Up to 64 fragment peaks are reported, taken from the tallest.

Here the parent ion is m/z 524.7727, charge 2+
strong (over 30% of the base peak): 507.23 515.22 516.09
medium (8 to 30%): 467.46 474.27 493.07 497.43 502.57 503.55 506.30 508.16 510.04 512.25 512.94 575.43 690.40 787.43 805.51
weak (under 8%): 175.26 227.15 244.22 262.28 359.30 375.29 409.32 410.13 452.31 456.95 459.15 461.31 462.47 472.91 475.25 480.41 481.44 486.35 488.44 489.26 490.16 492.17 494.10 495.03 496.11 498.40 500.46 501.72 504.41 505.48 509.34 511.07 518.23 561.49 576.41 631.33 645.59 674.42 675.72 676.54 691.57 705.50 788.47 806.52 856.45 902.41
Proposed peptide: SRDDSLLSR
How sure: 99%
Error: -0.0 ppm | Matched intensity: 37% | Bonds covered: 7 of 8 | Order not shown by the fragments: S1-R2
What each peak is: 175.26 [y1] | 262.28 [y2] | 375.29 [y3] | 488.44 [y4] | 575.43 [y5] | 690.40 [y6] | 805.51 [y7] | 359.30 [b3] | 474.27 [b4] | 674.42 [b6] | 787.43 [b7] | 227.15 [b2-NH3] | 856.45 [b8-H2O] | 516.09 [precursor-H2O^2] | 475.25 [b4 M+1] | 576.41 [y5 M+1] | 691.57 [y6 M+1] | 806.52 [y7 M+1]

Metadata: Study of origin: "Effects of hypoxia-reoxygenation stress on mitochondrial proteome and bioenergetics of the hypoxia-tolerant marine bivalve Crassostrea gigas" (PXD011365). Material from Magallana gigas was analysed. The protein sample was treated with trypsin for digestion. MS2 fragmentation method: CID. Fragment tolerance: 0.5 m/z.